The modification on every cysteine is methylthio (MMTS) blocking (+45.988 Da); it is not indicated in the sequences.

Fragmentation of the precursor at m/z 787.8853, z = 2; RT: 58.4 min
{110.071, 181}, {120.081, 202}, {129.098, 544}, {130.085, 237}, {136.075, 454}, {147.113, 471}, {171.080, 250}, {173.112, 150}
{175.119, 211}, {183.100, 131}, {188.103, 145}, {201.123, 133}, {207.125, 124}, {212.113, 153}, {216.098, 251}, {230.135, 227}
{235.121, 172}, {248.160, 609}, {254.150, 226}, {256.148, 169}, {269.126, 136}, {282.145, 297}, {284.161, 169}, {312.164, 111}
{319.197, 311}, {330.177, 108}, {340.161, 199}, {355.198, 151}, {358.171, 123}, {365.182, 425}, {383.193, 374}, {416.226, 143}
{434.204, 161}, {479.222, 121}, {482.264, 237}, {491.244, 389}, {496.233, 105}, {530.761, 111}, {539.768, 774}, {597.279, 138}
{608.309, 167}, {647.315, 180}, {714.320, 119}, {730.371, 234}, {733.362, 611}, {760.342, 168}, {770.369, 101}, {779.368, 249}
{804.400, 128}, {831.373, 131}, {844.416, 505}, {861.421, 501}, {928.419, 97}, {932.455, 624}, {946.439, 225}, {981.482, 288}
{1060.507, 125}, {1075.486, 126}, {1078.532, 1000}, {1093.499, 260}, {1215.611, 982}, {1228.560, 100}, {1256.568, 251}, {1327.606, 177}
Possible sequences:
1. [Gln->pyro-Glu]-QAVTNPHNTFYATK 99%
Modifications: cyclisation to pyroglutamate on the N-terminus; Formula: C71H103N19O22; Monoisotopic mass: 1573.7525 Da; Error: +2.2 ppm; Matched intensity: 61%; Bond coverage: 11 of 13; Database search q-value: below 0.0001; Protein: Stress-70 protein, mitochondrial (HSPA9, Q5ZM98); Position in protein: 110-123; Protein's organism: Gallus gallus; Measured neutral mass: 1573.756 Da; Stretches of unproven order: Q1-V3
Peak assignments: immonium H 110.071, immonium F 120.081, y(1)-NH3+ 130.085, immonium Y 136.075, y(1)+ 147.113, int. TN-CO 188.103, int. VT 201.123, int. PH-CO 207.125, int. TN 216.098, int. PH 235.121, y(2)+ 248.160, a(3)+ 254.150, b(3)+ 282.145, y(3)+ 319.197, a(4)+ 355.198, b(4)-H2O+ 365.182, b(4)+ 383.193, b(5)-H2O+ 479.222, y(4)+ 482.264, y(8)++ 491.244, y(9)-H2O++ 530.761, y(9)++ 539.768, int. PHNTF 597.279, y(11)++ 647.315, b(7)-NH3+ 714.320, y(6)+ 730.371, int. PHNTFY 760.342, prec-NH3++ 779.368, y(7)+ 844.416, b(9)-H2O+ 928.419, b(9)+ 946.439, y(8)+ 981.482, b(10)-H2O+ 1075.486, y(9)+ 1078.532, b(10)+ 1093.499, b(11)+ 1256.568, b(12)+ 1327.606

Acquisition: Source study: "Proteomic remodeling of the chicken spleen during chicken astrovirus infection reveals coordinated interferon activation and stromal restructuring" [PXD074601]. Sample from Gallus gallus. Sample conditions: strain: specific-pathogen-free White Leghorn; material: spleen; time: 4 days post-infection. Digestion: trypsin. Spectrometer: Q Exactive.